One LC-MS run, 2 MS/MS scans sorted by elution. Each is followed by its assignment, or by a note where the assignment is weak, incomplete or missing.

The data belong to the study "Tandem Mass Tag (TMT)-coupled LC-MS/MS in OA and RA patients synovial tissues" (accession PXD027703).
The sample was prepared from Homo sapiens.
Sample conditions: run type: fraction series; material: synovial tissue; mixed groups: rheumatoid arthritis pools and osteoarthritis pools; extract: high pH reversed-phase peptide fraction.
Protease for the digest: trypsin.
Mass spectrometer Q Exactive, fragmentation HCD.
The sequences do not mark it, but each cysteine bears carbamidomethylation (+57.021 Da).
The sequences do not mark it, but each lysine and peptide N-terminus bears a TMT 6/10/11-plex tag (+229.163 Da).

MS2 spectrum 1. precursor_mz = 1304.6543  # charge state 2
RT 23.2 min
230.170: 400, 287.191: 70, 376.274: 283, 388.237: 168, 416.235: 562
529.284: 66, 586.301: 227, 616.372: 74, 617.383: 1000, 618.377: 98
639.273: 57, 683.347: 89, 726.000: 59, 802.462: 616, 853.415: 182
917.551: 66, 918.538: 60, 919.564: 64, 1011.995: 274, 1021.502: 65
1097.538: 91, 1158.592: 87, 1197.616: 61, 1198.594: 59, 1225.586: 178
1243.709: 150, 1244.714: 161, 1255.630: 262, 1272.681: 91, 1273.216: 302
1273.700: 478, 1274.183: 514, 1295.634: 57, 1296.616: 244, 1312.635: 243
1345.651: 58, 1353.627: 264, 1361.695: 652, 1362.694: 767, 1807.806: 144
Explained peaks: 376.274 = y1+ +K, 617.383 = y4+ +P(+15.99)GA, 802.462 = y6+ +GQ, 1158.592 = y10+, 1255.630 = y11+ +P, 1011.995 = y20++, 287.191 = b1+ +G, 416.235 = b2+ +E, 529.284 = b3+ +P(+15.99), 586.301 = b4+ +G, 683.347 = b5+ +P, 853.415 = b7+ +P(+15.99)G, 1021.502 = b9+ +PA, 1225.586 = b11+ +GF, 388.237 = a2+, 1295.634 = precursor-H2O++, 230.170 = cleaved tag
Ranked matches:
1. GEP(+15.99)GPP(+15.99)GPAGFAGPP(+15.99)GADGQP(+15.99)GAK (medium)
Measured neutral mass: 2607.294 Da

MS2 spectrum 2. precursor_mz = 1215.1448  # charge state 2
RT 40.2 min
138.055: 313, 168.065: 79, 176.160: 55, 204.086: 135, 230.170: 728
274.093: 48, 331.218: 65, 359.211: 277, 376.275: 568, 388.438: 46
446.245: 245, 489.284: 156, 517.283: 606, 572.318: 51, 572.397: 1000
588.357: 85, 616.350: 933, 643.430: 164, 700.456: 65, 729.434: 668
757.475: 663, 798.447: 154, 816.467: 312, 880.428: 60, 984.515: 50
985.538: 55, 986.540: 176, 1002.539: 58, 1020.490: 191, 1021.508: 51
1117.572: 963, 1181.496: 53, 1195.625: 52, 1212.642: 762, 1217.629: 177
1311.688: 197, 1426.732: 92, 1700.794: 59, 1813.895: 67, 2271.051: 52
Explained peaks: 376.275 = y1+ +K, 572.397 = y3+ +PV, 643.430 = y4+ +A, 700.456 = y5+ +G, 757.475 = y6+ +G, 986.540 = y8+ +ND, 1212.642 = y10+ +PE, 1426.732 = y12+ +DV, 359.211 = b1+ +E, 446.245 = b2+ +S, 517.283 = b3+ +A, 616.350 = b4+ +V, 729.434 = b5+ +L, 816.467 = b6+ +S, 1002.539 = b7+ +W, 1117.572 = b8+ +D, 1195.625 = y10-NH3+, 798.447 = b6-H2O+, 331.218 = a1+, 489.284 = a3+, 588.357 = a4+, 230.170 = cleaved tag
Ranked matches:
1. ESAVLSWDVPENDGGAPVK as its M+1 isotope (high)
Chemical formula: C102[13C]8H172N24[15N]2O35
Share of listed intensity explained: 83%
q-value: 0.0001
Measured neutral mass: 2428.275 Da (M+1 peak)